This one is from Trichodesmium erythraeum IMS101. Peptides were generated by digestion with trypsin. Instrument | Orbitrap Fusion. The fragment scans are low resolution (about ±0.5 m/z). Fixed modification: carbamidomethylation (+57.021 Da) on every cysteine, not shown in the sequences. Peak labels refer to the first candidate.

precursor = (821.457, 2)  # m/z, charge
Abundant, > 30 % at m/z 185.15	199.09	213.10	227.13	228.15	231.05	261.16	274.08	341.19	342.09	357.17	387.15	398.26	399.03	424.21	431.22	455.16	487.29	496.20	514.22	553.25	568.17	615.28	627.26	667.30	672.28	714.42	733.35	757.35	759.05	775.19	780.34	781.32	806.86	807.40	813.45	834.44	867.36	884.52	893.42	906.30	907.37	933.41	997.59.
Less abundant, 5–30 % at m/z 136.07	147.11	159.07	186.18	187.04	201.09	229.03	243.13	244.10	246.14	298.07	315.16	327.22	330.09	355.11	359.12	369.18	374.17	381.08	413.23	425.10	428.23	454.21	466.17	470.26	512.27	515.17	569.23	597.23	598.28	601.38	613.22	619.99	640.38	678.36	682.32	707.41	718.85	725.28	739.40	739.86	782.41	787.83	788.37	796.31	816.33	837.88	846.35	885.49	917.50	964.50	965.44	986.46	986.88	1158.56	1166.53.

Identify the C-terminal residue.
K = lysine.

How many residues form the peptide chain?
Length: 15 residues.

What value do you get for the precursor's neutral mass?
Result 1640.899 Da; calc: (m/z − 1.00728) × 2.

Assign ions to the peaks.
147.11: y1; 261.16: y2; 374.17: y3; 487.29: y4; 615.28: y5; 714.42: y6; 813.45: y7; 884.52: y8; 997.59: y9; 243.13: y2-H2O; 244.10: y2-NH3; 470.26: y4-NH3; 598.28: y5-NH3; 342.09: b3-H2O; 627.26: b6-H2O; 231.05: a2; 885.49: y8 iso1

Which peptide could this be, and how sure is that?
1) EETGDLIAVVQLLNK	very likely, 95%

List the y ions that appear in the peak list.
y1, y2, y3, y4, y5, y6, y7, y8 and y9.

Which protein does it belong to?
Adenylate/guanylate cyclase (Tery_0647, Q118I7), residues 222 to 236.

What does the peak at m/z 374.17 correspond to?
The signal at m/z 374.17 is annotated y3: the last 3 residues (LNK), charge 1+.